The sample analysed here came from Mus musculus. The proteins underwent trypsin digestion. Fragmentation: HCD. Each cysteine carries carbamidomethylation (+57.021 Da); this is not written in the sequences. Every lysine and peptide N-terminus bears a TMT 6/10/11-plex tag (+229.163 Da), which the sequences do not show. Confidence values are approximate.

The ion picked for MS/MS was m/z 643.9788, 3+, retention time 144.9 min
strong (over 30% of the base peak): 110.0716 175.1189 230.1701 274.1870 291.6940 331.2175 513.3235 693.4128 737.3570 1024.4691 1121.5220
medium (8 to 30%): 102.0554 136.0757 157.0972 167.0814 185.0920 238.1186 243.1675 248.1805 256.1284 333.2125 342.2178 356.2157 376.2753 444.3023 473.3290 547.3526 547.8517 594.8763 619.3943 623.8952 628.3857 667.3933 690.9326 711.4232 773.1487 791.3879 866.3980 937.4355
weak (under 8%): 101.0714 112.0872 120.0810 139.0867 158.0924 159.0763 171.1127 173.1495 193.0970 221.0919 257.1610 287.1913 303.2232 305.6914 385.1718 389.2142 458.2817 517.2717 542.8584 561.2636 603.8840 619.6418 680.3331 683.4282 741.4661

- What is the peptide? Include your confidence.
  TLS[+79.9663]PTPSAEGYQDVR
Confidence: 90%
Close rivals: TLSPT[+79.9663]PSAEGYQDVR, 10%
The peaks do not settle the modification site.

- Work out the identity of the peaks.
    101.0714 imm. Q
  102.0554 imm. E
  112.0872 imm. R-NH3
  136.0757 imm. Y
  157.0972 internal-PS-CO
  158.0924 y1-NH3
  159.0763 internal-SA
  167.0814 internal-PS-H2O
  175.1189 y1
  185.0920 internal-PS
  193.0970 internal-GY-CO
  221.0919 internal-GY
  230.1701 tag ion
  238.1186 internal-PSA-H2O
  256.1284 internal-PSA
  257.1610 y2-NH3
  274.1870 y2
  303.2232 a1
  331.2175 b1
  385.1718 internal-PSAE
  389.2142 y3
  444.3023 b2
  513.3235 b3-H3PO4
  517.2717 y4
  561.2636 y10++
  680.3331 y5
  711.4232 b5-H3PO4
  737.3570 y6
  791.3879 b5-H2O
  866.3980 y7
  937.4355 y8
  1024.4691 y9
  1121.5220 y10

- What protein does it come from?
  Actin-binding LIM protein 1 (Ablim1, Q8K4G5), residues 473 to 487.

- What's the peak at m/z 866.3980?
  m/z 866.3980 represents y7, namely the last 7 residues (EGYQDVR), charge 1+.